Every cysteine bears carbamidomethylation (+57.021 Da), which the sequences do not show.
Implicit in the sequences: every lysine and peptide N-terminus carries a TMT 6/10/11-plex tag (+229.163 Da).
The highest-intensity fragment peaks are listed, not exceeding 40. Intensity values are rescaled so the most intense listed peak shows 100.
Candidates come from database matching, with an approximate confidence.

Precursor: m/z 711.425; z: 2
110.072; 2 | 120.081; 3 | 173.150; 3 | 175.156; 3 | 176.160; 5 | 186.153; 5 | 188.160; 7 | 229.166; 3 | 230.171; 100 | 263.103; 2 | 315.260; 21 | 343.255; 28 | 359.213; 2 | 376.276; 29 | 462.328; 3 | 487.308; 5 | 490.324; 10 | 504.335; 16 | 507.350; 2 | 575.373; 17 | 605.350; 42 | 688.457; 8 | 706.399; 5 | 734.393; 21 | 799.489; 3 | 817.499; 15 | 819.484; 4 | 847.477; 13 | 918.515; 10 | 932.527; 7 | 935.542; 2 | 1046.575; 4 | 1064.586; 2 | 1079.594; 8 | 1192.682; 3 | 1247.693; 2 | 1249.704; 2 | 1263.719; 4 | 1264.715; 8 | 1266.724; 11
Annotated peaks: imm. F (120.081), intact tag (230.171), internal-FD (263.103), a1 (315.260), b1 (343.255), y1 (376.276), a2 (462.328), y2-NH3 (487.308), b2 (490.324), y2 (504.335), y3 (575.373), b3 (605.350), y4 (688.457), a4 (706.399), b4 (734.393), y5-H2O (799.489), y5 (817.499), a5 (819.484), b5 (847.477), b6 (918.515), y6 (932.527), b7 (1046.575), y7 (1079.594)
Plausible peptides: {"LFDELAQK": 0.99}
Calculated monoisotopic mass: 1420.8332 Da
Intensity explained: 85%
Cleavages seen: 7 of 7
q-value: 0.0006
Protein's organism: Mus musculus
Precursor neutral mass: 1420.835 Da
Residues the ladder does not order: none

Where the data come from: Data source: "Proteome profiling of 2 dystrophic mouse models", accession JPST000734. The sample was taken from Mus musculus. The sample: strain: C57BL/6 background; material: tibialis anterior muscle; health: mixed: healthy and Duchenne muscular dystrophy models; multiplexed genotypes: wild type, mdx, mdx52 (3 mice each); fraction: IEF fraction 37. The protease here was trypsin. MS/MS on Q Exactive, fragmentation by HCD.